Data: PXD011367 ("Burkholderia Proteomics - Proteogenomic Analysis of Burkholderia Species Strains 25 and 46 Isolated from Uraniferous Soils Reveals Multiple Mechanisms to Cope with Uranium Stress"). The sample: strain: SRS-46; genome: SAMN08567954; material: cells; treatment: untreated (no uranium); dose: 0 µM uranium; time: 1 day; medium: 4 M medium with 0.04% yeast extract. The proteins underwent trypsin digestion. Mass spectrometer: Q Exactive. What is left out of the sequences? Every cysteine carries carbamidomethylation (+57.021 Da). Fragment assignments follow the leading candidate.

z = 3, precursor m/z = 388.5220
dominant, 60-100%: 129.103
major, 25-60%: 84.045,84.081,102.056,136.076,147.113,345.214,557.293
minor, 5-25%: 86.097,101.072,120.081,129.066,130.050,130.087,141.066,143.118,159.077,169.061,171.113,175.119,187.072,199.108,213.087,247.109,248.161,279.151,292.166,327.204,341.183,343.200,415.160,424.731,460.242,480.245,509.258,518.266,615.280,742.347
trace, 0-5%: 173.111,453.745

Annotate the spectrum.
147.113 -> y_1 +K | 248.161 -> y_2 +T | 345.214 -> y_3 +P | 173.111 -> y_3²⁺ | 460.242 -> y_4 +D | 557.293 -> y_5 +P | 279.151 -> y_5²⁺ | 343.200 -> y_6²⁺ +K | 424.731 -> y_7²⁺ +Y | 187.072 -> b_2 +EG | 129.103 -> y_1-H2O | 130.087 -> y_1-NH3 | 327.204 -> y_3-H2O | 480.245 -> y_8-H2O²⁺ | 169.061 -> b_2-H2O | 102.056 -> a_1 | 159.077 -> a_2 | 171.113 -> int. PT-CO | 199.108 -> int. PT | 213.087 -> int. PD | 292.166 -> int. YK | 341.183 -> int. KPD | 84.045 -> Imm-E-H2O | 84.081 -> Imm-K-NH3 | 136.076 -> Imm-Y

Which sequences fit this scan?
EGEYKPDPTK (near certain)